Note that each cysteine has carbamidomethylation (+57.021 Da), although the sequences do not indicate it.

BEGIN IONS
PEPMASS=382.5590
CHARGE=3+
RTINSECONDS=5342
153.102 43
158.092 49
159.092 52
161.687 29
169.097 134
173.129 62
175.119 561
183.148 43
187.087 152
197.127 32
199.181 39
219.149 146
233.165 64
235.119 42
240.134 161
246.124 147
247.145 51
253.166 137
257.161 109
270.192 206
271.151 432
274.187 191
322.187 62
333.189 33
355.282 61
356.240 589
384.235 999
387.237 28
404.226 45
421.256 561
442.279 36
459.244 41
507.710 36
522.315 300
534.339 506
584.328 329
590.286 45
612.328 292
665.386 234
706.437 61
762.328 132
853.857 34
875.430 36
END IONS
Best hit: RNIPMLFVR
Probability: 99%
Modified residues: none; Mass error: +1.1 ppm; Share of listed intensity explained: 65%; Bonds covered: 7 of 8; From protein: U6 snRNA-associated Sm-like protein LSm3 (LSM3, P62310); Order taken from the database: R1-N2
Fragment ions: 175.12: y1, 274.19: y2, 421.26: y3, 534.34: y4, 665.39: y5, 271.15: b2, 384.24: b3, 612.33: b5, 158.09: y1-NH3, 257.16: y2-NH3, 404.23: y3-NH3, 356.24: a3, 219.15: int(FV-CO), 247.15: int(FV)

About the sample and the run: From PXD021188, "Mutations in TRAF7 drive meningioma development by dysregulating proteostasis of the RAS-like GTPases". Organism(s): Homo sapiens. The sample: material: primary meningeal cells; extract: tryptic digest, total proteome. Digestion was done with trypsin. The spectra were recorded on Q Exactive HF.